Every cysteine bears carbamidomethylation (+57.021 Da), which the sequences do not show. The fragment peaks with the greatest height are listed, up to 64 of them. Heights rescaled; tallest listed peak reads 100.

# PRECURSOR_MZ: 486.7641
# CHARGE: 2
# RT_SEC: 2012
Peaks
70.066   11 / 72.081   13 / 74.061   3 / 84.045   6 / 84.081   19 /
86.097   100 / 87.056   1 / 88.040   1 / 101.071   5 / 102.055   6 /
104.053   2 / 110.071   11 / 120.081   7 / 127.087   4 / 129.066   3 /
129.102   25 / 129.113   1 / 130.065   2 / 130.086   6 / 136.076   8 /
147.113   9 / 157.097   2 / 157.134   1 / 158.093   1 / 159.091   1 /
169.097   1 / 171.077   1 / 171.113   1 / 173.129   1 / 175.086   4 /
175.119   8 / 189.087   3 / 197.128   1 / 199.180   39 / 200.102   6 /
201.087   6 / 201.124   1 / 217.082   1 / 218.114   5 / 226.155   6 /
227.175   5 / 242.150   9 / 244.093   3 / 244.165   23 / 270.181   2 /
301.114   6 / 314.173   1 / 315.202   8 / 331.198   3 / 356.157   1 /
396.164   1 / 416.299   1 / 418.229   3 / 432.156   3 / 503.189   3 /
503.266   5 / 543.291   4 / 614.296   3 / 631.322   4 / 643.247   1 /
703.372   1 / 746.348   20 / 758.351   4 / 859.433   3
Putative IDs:
* LIDQGMAPK, 0.99
PTMs: none
Molecular formula: C42H73N11O13S
Monoisotopic mass: 971.5110 Da
Matched intensity: 69%
Bond coverage: 7 of 8
Species: Dreissena polymorpha
Order not fixed by the main ion series: G5-M6
Peak identities: 70.07 -> P immonium, 84.05 -> Q-NH3 immonium, 84.08 -> K-NH3 immonium, 86.10 -> L/I immonium, 88.04 -> D immonium, 101.07 -> Q immonium, 104.05 -> M immonium, 129.10 -> y1-H2O, 130.09 -> y1-NH3, 147.11 -> y1, 169.10 -> int(AP), 199.18 -> a2, 226.16 -> y2-H2O, 227.18 -> b2, 244.09 -> int(DQ), 244.17 -> y2, 301.11 -> int(DQG), 315.20 -> y3, 432.16 -> int(DQGM), 503.27 -> y5, 614.30 -> y6-NH3, 631.32 -> y6, 746.35 -> y7, 859.43 -> y8

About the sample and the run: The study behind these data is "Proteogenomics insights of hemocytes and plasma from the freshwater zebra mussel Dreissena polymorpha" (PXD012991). Sample from Dreissena polymorpha. The sample was digested using trypsin. Mass spectrometer used: Q Exactive.